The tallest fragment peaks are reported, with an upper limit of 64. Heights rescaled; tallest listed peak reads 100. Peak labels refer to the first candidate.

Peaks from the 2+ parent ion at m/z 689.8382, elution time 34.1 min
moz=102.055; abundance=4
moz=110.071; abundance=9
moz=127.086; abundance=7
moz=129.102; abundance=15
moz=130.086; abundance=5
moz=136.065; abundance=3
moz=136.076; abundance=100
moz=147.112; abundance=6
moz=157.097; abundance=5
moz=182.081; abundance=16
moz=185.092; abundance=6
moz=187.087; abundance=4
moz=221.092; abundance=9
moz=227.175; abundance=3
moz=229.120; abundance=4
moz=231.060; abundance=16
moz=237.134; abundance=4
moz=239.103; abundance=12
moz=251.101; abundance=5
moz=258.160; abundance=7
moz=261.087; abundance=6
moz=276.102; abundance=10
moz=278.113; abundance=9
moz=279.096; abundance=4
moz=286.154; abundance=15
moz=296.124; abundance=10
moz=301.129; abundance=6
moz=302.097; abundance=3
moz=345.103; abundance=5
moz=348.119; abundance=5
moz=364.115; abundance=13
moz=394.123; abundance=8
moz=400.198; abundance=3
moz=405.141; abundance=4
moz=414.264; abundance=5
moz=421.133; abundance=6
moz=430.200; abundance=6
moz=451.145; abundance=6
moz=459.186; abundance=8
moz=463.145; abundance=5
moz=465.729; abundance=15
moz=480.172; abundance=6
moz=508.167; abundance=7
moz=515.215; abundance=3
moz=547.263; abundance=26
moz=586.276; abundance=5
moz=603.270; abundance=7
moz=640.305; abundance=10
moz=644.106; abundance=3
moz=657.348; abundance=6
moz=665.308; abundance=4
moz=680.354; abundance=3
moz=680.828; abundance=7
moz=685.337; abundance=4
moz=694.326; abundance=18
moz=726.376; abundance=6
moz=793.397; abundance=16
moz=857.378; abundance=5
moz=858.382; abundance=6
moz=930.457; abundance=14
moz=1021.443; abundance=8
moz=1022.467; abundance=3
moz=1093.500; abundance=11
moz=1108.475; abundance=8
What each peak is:
110.071,Imm-H
129.102,y1-H2O
130.086,y1-NH3
136.076,Imm-Y
147.112,y1
237.134,int HV
258.160,a2
286.154,b2
301.129,int YH
400.198,int YHV
465.729,y8^2
547.263,y9^2
586.276,b4
640.305,y10^2
657.348,a5
680.828,prec-H2O^2
685.337,b5
694.326,y6
793.397,y7
930.457,y8
Proposed peptide: VWYHVC(+57.02)SSRGK
Confidence: 99%
Modified residues: carbamidomethylation on C6
Theoretical neutral mass: 1377.6612 Da
Share of listed intensity explained: 51%
Protein match: ATP-dependent RNA helicase DDX1 (DDX1, Q92499)
Location: 626-636
Organism: Homo sapiens

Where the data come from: The sample analysed here came from Homo sapiens. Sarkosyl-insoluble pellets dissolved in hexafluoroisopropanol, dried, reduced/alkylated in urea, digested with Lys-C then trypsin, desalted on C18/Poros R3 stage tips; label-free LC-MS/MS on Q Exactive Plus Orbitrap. Experimental condition: material: brain; extract: sarkosyl-insoluble fraction; method: label-free LC-MS/MS, Q Exactive Plus. For digestion, trypsin was used. The fragmentation method was HCD.